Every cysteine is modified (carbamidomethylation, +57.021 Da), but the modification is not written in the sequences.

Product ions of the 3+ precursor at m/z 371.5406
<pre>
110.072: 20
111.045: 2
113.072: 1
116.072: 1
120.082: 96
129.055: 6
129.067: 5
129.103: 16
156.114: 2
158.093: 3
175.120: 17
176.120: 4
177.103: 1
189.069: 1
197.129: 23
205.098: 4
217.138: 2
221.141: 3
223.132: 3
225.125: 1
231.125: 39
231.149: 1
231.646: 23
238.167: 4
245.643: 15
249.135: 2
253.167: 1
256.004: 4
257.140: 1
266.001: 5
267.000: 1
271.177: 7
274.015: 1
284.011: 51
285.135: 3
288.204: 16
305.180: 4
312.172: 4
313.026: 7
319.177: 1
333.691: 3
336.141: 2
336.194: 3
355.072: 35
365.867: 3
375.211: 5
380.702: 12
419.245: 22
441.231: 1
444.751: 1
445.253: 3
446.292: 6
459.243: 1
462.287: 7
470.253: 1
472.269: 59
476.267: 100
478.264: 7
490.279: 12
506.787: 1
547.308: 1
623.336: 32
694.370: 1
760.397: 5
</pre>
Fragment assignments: 110.072 -> H immonium; 120.082 -> F immonium; 158.093 -> y1-17; 175.120 -> y1; 177.103 -> internal FG-28; 189.069 -> internal GM; 197.129 -> a2; 205.098 -> internal FG; 225.125 -> b2; 245.643 -> b4^2+; 257.140 -> internal HF-28; 271.177 -> y2-17; 285.135 -> internal HF; 288.204 -> y2; 312.172 -> y5^2+; 319.177 -> b5^2+; 336.141 -> internal FGM; 336.194 -> b3-17; 365.867 -> precursor-17^3+; 380.702 -> y6^2+; 419.245 -> y3; 444.751 -> y7^2+; 459.243 -> y4-17; 462.287 -> a4; 470.253 -> internal KHFG; 472.269 -> b4-18; 476.267 -> y4; 490.279 -> b4; 623.336 -> y5; 694.370 -> b6; 760.397 -> y6
Top candidate: [Gln->pyro-Glu]-QIKHFGMLR, probability 0.99
Chemical formula: C51H81N15O11S | Calculated mass: 1111.5961 Da | Error: +3.5 ppm | Source protein: Hsp90 co-chaperone Cdc37 (CDC37, Q16543) | Protein's organism: Homo sapiens | Measured neutral mass: 1111.600 Da | Stretches of unproven order: Q1-I2

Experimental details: Sample organism: Homo sapiens. Enzymatic digestion was performed using trypsin. The method of fragmentation was HCD.